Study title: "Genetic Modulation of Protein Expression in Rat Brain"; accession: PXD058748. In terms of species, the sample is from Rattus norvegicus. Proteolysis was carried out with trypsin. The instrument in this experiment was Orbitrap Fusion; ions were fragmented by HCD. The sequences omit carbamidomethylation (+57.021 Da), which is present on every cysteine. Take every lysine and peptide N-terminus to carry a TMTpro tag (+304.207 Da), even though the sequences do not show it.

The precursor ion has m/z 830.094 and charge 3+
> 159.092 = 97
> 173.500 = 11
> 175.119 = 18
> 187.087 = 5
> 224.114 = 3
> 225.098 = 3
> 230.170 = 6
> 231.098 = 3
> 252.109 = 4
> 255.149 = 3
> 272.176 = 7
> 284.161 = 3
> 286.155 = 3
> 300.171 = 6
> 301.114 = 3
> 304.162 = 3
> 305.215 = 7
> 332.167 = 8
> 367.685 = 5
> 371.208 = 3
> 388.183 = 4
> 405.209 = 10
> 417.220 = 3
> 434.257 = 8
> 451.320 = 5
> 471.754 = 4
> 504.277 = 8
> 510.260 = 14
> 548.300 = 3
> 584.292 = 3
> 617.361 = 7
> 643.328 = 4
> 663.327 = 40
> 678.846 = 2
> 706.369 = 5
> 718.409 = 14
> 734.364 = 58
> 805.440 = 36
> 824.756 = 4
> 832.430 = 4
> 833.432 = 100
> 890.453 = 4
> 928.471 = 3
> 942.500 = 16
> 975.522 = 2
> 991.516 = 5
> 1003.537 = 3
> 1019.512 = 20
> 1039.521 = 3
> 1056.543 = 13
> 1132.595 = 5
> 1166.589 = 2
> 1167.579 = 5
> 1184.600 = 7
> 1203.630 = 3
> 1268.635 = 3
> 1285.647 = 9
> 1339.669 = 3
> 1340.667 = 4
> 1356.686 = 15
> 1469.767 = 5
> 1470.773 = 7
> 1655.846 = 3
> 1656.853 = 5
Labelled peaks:
* 159.092 = imm(W)
* 175.119 = y(1)
* 224.114 = NH-CO internal
* 225.098 = HS internal
* 231.098 = TE internal
* 252.109 = NH internal
* 272.176 = WL-CO internal
* 286.155 = VW internal
* 300.171 = WL internal
* 301.114 = NDA internal
* 304.162 = y(2)
* 305.215 = intact tag
* 371.208 = WLA internal
* 388.183 = y(3)-NH3
* 405.209 = y(3)
* 434.257 = b(1)
* 471.754 = y(8)++
* 504.277 = y(4)
* 548.300 = b(2)
* 584.292 = y(10)-NH3++
* 617.361 = y(5)
* 643.328 = y(11)++
* 663.327 = b(3)
* 678.846 = y(12)++
* 706.369 = a(4)
* 718.409 = y(6)
* 734.364 = b(4)
* 805.440 = y(7)
* 833.432 = b(5)
* 942.500 = y(8)
* 991.516 = a(6)
* 1019.512 = b(6)
* 1039.521 = y(9)-NH3
* 1056.543 = y(9)
* 1132.595 = b(7)
* 1166.589 = y(10)-H2O
* 1167.579 = y(10)-NH3
* 1184.600 = y(10)
* 1203.630 = b(8)
* 1285.647 = y(11)
* 1339.669 = y(12)-NH3
* 1340.667 = y(12)-NH3 13C
* 1356.686 = y(12)
* 1469.767 = y(13)
* 1470.773 = y(13) 13C
* 1655.846 = y(14)
* 1656.853 = y(14) 13C
Assignment: ENDAVWLATQNHSTLVTER (confident)
Chemical formula: C101[13C]7H171N29[15N]2O36
Calculated monoisotopic mass: 2487.2679 Da
Explained intensity: 88%
Bonds covered: 18 of 18
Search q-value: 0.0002
From protein: ARF GTPase-activating protein GIT1 (Git1, Q9Z272)
Species: Rattus norvegicus
Order not shown by the fragments: none